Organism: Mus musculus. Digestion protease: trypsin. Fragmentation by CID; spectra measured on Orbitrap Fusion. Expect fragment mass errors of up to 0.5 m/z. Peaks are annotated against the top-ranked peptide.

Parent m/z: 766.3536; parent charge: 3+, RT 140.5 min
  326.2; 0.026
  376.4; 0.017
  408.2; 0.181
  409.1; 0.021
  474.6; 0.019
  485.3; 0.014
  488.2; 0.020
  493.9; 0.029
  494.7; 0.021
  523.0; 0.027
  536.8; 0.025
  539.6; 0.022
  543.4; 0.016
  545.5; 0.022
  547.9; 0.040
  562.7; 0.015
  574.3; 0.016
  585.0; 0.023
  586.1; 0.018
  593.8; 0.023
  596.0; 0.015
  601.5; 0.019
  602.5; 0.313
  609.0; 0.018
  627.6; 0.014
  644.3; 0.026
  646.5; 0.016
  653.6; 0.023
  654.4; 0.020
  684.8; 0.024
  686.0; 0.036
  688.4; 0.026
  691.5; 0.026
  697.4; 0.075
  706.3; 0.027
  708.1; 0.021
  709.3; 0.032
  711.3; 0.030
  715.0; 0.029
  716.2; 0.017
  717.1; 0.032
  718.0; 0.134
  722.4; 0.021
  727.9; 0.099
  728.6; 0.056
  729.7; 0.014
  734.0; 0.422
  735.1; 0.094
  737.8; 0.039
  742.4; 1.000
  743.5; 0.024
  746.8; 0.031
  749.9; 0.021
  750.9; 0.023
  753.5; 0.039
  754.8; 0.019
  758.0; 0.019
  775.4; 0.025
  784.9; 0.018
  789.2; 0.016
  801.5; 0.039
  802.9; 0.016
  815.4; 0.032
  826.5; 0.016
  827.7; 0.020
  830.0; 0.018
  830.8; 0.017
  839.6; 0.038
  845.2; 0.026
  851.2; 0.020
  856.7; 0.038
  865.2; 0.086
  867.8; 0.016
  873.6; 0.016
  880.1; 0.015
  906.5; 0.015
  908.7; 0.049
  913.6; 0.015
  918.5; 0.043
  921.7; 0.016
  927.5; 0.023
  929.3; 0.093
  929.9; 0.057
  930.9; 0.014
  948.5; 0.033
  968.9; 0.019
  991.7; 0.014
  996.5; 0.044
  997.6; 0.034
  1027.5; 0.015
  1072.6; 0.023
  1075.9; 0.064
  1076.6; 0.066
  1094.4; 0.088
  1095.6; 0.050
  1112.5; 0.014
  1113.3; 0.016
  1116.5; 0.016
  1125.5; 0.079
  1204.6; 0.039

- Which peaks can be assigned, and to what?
  644.3  y5+
1094.4  y9+
547.9  y9++
801.5  b5+
602.5  b8++
742.4  y6-NH3+
996.5  y9-H3PO4+
734.0  precursor-H3PO4+++
743.5  y6-NH3+ 13C
1095.6  y9+ 13C

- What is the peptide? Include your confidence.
  #1 (tmt)-TADHFWTDPS(ph)ADELVQR [0.90]

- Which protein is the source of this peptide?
  Small G protein signaling modulator 1 (Sgsm1, Q8BPQ7), residues 187 to 203.